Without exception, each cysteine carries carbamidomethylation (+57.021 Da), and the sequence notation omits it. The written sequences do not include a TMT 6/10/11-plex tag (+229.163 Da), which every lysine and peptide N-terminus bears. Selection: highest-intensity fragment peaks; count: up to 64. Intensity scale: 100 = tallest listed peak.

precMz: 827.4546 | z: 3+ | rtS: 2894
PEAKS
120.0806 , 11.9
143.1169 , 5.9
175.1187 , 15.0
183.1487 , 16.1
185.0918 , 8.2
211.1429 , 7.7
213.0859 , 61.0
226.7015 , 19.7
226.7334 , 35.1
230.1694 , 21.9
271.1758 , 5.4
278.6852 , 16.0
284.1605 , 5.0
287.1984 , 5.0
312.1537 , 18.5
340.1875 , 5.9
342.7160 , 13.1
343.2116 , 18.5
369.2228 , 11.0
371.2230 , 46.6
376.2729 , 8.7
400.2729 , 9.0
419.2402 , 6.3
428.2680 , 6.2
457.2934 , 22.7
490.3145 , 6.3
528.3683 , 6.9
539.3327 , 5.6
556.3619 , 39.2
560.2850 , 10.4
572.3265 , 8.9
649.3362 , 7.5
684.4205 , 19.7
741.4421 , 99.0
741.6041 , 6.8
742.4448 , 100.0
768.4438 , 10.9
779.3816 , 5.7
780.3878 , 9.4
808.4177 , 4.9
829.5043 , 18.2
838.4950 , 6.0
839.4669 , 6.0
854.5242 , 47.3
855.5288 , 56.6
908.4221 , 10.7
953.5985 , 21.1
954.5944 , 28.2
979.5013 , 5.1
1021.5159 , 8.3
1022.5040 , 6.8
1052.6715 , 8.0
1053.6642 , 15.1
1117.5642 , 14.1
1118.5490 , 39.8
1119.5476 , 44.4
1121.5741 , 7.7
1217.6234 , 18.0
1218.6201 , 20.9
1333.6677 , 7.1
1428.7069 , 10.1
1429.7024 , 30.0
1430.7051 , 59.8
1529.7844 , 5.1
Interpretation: AVGVQGLVVPDVPLEETEMLR, confident
Theoretical neutral mass: 2479.3559 Da
Precursor mass error: -5.6 ppm
Bond coverage: 12 of 20
Residues whose order the peaks leave open: A1-V2, P10-V12, P13-E16, T17-E18, M19-L20
Interpreted peaks:
175.1187: y1
230.1694: whole tag
271.1758: y2-NH3
312.1537: internal VPD
340.1875: internal PLE
400.2729: b2
419.2402: y3
457.2934: b3
528.3683: a4
556.3619: b4
649.3362: y5
684.4205: b5
741.4421: b6
854.5242: b7
953.5985: b8
1052.6715: b9
1117.5642: y9
1428.7069: y12

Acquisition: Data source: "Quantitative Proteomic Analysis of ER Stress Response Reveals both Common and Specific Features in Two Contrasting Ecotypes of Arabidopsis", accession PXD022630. This one is from Arabidopsis thaliana. Sample details: material: whole seedlings. Proteins were cut into peptides with trypsin. MS2 spectra: HCD, acquired on Q Exactive.